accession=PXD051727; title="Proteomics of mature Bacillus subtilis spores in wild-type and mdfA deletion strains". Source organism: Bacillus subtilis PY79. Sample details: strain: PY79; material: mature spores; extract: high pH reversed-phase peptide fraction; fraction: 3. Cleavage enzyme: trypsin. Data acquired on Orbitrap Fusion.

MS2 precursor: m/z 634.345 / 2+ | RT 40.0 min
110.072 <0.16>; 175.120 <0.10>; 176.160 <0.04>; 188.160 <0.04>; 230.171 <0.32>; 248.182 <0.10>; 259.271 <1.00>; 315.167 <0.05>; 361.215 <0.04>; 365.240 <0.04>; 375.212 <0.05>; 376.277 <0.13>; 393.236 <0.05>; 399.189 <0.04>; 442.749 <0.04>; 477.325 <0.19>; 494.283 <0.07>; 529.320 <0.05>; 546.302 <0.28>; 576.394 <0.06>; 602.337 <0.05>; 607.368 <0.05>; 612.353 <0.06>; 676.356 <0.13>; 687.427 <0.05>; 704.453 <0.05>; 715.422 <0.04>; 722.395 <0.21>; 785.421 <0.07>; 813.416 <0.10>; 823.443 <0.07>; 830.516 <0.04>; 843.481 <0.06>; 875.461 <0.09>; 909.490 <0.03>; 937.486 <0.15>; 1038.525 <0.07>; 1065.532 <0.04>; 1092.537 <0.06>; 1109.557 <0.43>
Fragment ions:
230.171,tag ion
546.302,y5+
722.395,b4+
937.486,b6+
175.120,y1+
875.461,y8+
823.443,b5+
494.283,b2+
315.167,internal TNV
393.236,b1+
607.368,b3+
365.240,a1+
909.490,a6+
Likeliest peptide: (tmt)-YTLDTNVGR (confidence 99%)
PTMs: a TMT 6/10/11-plex tag on the N-terminus
Formula: C52[13C]4H91N14[15N]O18
Theoretical neutral mass: 1266.6771 Da
Matched intensity: 32%
Backbone bonds with an ion: 7 of 8
Observed mass: 1266.675 Da
Order not shown by the fragments: V7-G8